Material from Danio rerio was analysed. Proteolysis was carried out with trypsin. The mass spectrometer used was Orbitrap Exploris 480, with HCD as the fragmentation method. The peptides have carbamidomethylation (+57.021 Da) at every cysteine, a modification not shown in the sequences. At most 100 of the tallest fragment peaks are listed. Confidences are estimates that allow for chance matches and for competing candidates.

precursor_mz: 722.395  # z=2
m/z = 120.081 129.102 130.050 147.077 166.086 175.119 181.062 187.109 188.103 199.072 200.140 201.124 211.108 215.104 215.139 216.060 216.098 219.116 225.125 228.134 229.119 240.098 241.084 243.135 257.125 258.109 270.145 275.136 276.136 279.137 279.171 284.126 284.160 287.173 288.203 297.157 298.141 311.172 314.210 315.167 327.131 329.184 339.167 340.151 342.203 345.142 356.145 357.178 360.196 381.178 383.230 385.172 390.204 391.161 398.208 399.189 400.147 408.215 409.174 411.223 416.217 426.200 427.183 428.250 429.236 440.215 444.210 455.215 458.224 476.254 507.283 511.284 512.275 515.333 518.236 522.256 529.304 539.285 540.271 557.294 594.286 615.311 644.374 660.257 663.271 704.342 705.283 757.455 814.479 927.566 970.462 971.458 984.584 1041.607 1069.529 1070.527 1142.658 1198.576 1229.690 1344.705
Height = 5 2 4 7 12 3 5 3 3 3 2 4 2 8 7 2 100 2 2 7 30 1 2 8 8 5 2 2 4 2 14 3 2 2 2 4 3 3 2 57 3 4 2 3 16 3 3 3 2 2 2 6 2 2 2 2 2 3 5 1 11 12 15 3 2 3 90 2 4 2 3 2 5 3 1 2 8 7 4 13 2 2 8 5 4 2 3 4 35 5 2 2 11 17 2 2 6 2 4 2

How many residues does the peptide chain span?
The peptide has 14 residues.

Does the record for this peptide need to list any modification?
Negative.

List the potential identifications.
VDSTGGIGIEQVIR
Chance of being right: 99%

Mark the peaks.
* 814.479 = y7
* 1041.607 = y10
* 984.584 = y9
* 644.374 = y5
* 215.104 = b2
* 385.172 = b4-H2O
* 1142.658 = y11
* 927.566 = y8
* 757.455 = y6
* 1229.690 = y12
* 515.333 = y4
* 187.109 = a2
* 175.119 = y1
* 284.126 = b3-H2O
* 288.203 = y2
* 1344.705 = y13